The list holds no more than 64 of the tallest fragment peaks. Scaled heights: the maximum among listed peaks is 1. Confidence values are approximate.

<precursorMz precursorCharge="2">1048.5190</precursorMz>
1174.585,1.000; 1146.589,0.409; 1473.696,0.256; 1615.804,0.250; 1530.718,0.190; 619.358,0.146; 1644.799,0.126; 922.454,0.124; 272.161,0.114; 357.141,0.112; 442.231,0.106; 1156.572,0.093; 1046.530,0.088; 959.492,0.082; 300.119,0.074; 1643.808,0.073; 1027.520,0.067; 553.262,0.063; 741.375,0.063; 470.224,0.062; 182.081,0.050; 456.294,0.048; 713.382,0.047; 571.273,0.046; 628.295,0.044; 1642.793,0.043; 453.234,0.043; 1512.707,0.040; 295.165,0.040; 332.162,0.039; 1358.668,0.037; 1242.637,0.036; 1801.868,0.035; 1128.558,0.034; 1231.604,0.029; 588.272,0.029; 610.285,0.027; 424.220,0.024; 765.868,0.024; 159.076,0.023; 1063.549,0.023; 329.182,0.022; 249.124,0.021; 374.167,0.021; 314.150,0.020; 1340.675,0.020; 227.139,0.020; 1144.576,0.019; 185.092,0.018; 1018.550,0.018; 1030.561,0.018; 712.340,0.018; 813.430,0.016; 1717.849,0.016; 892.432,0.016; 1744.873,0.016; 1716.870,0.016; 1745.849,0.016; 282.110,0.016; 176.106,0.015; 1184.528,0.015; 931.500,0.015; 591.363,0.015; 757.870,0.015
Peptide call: FTTIRPNESQPSDGITGLY - 0.99
Monoisotopic mass: 2095.0222 Da; Error: +0.6 ppm; Share of listed intensity explained: 80%; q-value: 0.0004; Protein match: WD repeat-containing protein 43 (Wdr43, Q6ZQL4); Specificity: one end was not made by the enzyme; Stretches of unproven order: F1-T2, T3-R5, P6-E8, P11-S12, T16-G17
Peaks accounted for: 182.08 (y1), 295.17 (y2), 453.23 (y4), 922.45 (y9), 249.12 (b2), 619.36 (b5), 959.49 (b8), 1046.53 (b9), 1174.59 (b10), 1358.67 (b12), 1473.70 (b13), 1530.72 (b14), 765.87 (b14 2+), 1643.81 (b15), 1801.87 (b17), 332.16 (b3-H2O), 813.43 (b7-NH3), 1156.57 (b10-H2O), 1340.68 (b12-H2O), 1512.71 (b14-H2O), 892.43 (b17-H2O 2+), 591.36 (a5), 931.50 (a8), 1146.59 (a10), 1615.80 (a15), 159.08 (TG internal), 185.09 (PS internal), 272.16 (GIT internal), 282.11 (PSD-H2O internal), 300.12 (PSD internal), 329.18 (GITG internal), 357.14 (PSDG internal), 470.22 (PSDGI internal), 571.27 (PSDGIT internal), 1644.80 (b15 13C)

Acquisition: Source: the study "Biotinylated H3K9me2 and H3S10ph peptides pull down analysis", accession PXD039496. Species of origin: Mus musculus. Biotinylated peptides bound to streptavidin magnetic beads, incubated with RIPA cell lysate, washed, on-bead trypsin digestion. For digestion, trypsin was used. Which instrument? Orbitrap Fusion Lumos. Multiply charged fragments may be listed at their singly charged m/z, since the data were charge-deconvoluted.